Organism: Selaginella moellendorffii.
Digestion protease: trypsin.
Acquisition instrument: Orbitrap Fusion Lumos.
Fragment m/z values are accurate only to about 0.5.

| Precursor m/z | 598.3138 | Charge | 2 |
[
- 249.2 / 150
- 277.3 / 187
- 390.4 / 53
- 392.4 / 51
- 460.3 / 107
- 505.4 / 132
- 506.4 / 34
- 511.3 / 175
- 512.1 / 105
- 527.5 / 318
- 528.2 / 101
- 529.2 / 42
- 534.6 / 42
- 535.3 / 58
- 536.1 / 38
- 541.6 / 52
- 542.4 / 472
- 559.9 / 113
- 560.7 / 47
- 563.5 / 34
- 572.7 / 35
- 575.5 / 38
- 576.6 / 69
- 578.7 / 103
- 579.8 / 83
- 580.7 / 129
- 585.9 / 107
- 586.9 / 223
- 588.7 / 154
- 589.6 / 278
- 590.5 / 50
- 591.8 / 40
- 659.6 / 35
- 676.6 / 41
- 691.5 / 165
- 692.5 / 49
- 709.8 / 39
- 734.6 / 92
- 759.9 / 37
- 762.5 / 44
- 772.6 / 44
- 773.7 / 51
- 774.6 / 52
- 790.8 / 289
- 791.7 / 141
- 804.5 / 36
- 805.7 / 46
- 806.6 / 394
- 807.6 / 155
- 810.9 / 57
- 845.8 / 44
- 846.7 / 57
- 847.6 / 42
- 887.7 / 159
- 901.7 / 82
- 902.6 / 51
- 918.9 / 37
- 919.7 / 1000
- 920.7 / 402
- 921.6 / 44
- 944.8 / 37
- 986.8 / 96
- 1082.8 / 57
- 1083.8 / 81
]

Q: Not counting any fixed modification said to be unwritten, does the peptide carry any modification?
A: No modifications to list.

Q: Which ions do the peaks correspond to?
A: {"249.2": "a(2)", "277.3": "b(2)", "390.4": "b(3)", "392.4": "y(4)", "460.3": "y(9)^2", "505.4": "b(4) or y(5)", "589.6": "p-18^2", "691.5": "y(7) or b(6)", "804.5": "b(7)", "806.6": "y(8)", "807.6": "y(8) 13C", "919.7": "y(9)", "920.7": "y(9) 13C"}

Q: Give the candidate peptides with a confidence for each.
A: IYIDGELSASK (99%)

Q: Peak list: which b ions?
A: b2, b3 and b7.